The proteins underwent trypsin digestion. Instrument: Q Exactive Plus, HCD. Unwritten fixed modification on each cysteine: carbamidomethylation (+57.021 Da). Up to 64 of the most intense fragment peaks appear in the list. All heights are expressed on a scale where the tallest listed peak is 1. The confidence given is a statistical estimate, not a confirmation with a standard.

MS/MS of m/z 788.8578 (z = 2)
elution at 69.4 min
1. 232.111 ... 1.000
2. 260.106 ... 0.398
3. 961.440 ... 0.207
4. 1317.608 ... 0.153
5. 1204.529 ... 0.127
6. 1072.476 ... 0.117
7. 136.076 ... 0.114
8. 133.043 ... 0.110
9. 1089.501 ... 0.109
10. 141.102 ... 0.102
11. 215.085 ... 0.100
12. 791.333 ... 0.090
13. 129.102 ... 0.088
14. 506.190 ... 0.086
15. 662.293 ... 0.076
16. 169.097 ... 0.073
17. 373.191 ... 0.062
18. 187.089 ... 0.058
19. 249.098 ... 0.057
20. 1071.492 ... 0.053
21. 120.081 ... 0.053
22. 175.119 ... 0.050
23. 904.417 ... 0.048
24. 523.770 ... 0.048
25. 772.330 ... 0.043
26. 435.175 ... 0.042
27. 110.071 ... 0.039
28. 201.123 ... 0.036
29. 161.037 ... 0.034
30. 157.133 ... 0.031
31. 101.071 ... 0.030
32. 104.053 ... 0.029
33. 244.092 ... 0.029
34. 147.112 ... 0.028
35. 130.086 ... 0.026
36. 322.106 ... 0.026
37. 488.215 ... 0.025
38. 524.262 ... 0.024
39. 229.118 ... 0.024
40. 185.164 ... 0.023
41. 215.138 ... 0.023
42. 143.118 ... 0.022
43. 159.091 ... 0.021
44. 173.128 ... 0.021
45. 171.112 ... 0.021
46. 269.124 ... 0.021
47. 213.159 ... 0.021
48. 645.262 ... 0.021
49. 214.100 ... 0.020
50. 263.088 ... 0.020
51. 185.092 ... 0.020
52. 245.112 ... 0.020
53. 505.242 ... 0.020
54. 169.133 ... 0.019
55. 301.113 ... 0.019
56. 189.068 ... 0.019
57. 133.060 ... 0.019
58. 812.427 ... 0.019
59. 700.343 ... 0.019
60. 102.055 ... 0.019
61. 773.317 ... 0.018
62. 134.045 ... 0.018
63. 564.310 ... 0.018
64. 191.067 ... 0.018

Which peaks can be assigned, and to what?
134.045: y1, 191.067: y2, 322.106: y3, 506.190: y5, 662.293: y6, 791.333: y7, 904.417: y8, 961.440: y9, 1089.501: y10, 1204.529: y11, 1317.608: y12, 260.106: b2, 373.191: b3, 488.215: b4, 645.262: y6-NH3, 773.317: y7-H2O, 1071.492: y10-H2O, 1072.476: y10-NH3, 133.043: a1, 232.111: a2, 143.118: internal-GI-CO, 171.112: internal-GI, 185.092: internal-PS, 185.164: internal-VL-CO, 189.068: internal-MG, 201.123: internal-LD-CO, 213.159: internal-VL, 229.118: internal-LD, 244.092: internal-DQ, 301.113: internal-DQG, 101.071: imm. Q, 102.055: imm. E, 104.053: imm. M

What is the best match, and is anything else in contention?
CVLDQGIERPSMGD
Posterior probability: 0.99

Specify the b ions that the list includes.
b2, b3 and b4.

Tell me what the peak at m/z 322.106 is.
m/z: 322.106 | Ion: y3 | Description: the last 3 residues (MGD), charge 1+

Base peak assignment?
What appears at m/z 232.111 is a2, namely the first 2 residues (CV), charge 1+, minus CO.